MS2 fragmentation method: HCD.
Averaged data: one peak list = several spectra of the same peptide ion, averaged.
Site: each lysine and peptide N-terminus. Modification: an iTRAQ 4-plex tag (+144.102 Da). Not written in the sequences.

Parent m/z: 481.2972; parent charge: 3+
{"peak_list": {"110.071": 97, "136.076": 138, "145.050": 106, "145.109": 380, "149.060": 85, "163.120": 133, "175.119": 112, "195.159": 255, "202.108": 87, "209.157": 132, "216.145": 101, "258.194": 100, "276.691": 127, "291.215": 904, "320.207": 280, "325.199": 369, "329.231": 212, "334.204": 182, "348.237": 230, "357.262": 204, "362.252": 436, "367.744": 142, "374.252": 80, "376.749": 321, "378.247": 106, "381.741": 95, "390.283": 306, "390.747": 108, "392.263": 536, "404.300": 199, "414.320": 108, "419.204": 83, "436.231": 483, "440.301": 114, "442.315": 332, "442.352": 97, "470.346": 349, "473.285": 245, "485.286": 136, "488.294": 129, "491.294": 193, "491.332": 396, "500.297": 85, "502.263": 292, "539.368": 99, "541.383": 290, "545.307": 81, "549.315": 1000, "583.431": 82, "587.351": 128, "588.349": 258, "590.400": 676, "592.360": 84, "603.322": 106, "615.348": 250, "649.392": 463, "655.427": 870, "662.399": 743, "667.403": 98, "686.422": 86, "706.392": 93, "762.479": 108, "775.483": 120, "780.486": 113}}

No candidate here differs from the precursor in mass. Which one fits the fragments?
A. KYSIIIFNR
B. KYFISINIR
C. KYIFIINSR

A, KYSIIIFNR.

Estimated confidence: 0.99
Fragment annotation:
- 549.315: y4
- 662.399: y5
- 436.231: y3
- 649.392: b3-H2O
- 145.109: intact tag
- 325.199: b3-H2O^2
- 334.204: b3^2
- 136.076: imm Y
- 209.157: b1^2
- 488.294: int IIFN
- 775.483: y6
- 780.486: b4
- 175.119: y1
- 390.747: b4^2
- 762.479: b4-H2O
- 667.403: b3
- 381.741: b4-H2O^2
- 419.204: y3-NH3